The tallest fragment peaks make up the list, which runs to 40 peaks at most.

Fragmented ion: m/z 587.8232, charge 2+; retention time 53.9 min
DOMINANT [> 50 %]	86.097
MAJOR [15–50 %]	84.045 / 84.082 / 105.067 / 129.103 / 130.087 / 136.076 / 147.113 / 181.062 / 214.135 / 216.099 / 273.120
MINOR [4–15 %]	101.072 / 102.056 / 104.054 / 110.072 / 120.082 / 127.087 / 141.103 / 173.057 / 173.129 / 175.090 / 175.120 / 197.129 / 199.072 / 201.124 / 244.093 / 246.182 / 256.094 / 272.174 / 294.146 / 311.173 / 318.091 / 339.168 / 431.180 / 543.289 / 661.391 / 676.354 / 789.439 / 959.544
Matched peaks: Imm-L/I (86.10); y1-H2O (129.10); Imm-K-NH3 (84.08); y1 (147.11); b2 (216.10); b3 (273.12); Imm-Q-NH3 (84.05); y1-NH3 (130.09); y9 (959.54); y6 (676.35); y7 (789.44); Imm-Q (101.07); internal ISDD (431.18); b2-NH3 (199.07); internal IS-CO (173.13); internal IS (201.12); b3-NH3 (256.09); y2 (246.18)
Best match: SQGLISDDLVK
Match probability: 99%
Other possibilities: none
Modifications: none
Chemical formula: C50H87N13O19
Explained intensity: 61%
Bonds covered: 6 of 10
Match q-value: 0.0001
From protein: Putative undeca heme containing cytochrome c protein (torC, Q1Q0V4)
Location: 355-365
Stretches of unproven order: S1-Q2, S6-L9

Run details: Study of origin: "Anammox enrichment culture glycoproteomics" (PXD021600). The study's record names Candidatus Kuenenia stuttgartensis and Candidatus Brocadia sapporoensis. Recorded for this sample: material: enrichment culture biomass. The sample was digested using trypsin. Note that the data were acquired on Q Exactive with HCD fragmentation.